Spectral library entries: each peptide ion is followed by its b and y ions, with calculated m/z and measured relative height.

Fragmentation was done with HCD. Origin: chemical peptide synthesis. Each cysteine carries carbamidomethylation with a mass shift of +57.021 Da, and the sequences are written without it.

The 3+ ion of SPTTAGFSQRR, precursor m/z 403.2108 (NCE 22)
185.092, 1500 <b2> / 286.140, 100 <b3> / 375.704, 700 <y6++> / 411.222, 2000 <y7++> / 461.746, 3799 <y8++>
512.270, 10000 <y9++> / 517.257, 600 <b10++> / 560.797, 1400 <y10++>

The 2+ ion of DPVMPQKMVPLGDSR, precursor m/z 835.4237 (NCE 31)
175.119, 488 <y1> / 213.087, 975 <b2> / 262.151, 4146 <y2> / 312.155, 5854 <b3> / 443.196, 975 <b4>
501.774, 244 <y9++> / 614.329, 4146 <y11++> / 644.336, 3416 <y6> / 679.850, 2439 <y12++> / 729.384, 244 <y13++>
743.405, 1464 <y7> / 777.910, 6099 <y14++> / 874.445, 2195 <y8> / 927.443, 244 <b8> / 1002.540, 1708 <y9>
1026.511, 488 <b9> / 1130.599, 488 <y10> / 1227.651, 10000 <y11> / 1293.669, 244 <b12> / 1358.692, 1219 <y12>
1408.696, 244 <b13>

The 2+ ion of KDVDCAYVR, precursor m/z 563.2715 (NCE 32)
175.119, 2200 <y1> / 244.129, 1801 <b2> / 274.187, 500 <y2> / 343.198, 1200 <b3> / 437.251, 900 <y3>
458.225, 1300 <b4> / 508.288, 1400 <y4> / 618.255, 200 <b5> / 668.318, 6201 <y5> / 689.292, 300 <b6>
783.345, 5698 <y6> / 852.356, 400 <b7> / 882.414, 5898 <y7> / 951.424, 200 <b8> / 997.441, 10000 <y8>

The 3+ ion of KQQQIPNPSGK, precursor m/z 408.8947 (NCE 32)
147.113, 400 <y1> / 193.113, 400 <b3++> / 194.613, 400 <y4++> / 204.134, 1500 <y2> / 257.161, 700 <b2>
291.166, 2200 <y3> / 300.161, 1100 <y6++> / 385.219, 1700 <b3> / 388.219, 10000 <y4> / 502.262, 1600 <y5>
513.278, 2900 <b4> / 599.315, 6499 <y6> / 626.362, 800 <b5>

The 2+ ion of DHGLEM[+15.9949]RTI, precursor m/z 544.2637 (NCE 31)
132.102, 200 <y1> / 253.093, 10000 <b2> / 310.115, 2400 <b3> / 389.251, 200 <y3> / 423.199, 500 <b4>
428.193, 200 <b7++> / 478.716, 800 <b8++> / 486.750, 2200 <y8++> / 536.286, 900 <y4> / 552.241, 300 <b5>
665.329, 1300 <y5> / 778.413, 900 <y6> / 835.434, 6499 <y7>